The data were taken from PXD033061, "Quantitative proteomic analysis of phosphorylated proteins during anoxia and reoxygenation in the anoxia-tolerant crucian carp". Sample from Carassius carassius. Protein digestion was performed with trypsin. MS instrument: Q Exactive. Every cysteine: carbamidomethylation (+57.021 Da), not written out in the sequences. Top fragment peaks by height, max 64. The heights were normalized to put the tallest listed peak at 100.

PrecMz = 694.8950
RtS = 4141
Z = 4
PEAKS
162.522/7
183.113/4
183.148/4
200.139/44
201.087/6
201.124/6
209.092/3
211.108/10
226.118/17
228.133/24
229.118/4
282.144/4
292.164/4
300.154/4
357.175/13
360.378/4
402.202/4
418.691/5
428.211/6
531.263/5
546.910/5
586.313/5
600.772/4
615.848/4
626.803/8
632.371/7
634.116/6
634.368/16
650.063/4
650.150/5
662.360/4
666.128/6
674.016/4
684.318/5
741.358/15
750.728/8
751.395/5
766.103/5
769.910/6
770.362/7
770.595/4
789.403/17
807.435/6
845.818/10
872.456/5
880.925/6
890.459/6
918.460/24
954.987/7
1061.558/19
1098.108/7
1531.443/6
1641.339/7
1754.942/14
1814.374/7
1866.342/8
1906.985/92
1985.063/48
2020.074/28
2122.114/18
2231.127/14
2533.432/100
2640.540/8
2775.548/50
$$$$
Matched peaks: 632.37 = y6 | 615.85 = y11++ | 1754.94 = y16 | 1098.11 = y20++ | 2533.43 = y23 | 634.12 = y23++++ | 200.14 = y2-H2O | 201.12 = y2-NH3 | 226.12 = b2-H2O | 634.37 = y23++++ isotope
Candidate: DKPLKDVIIHDSGKIEVEKPFAVAK, probability 0.60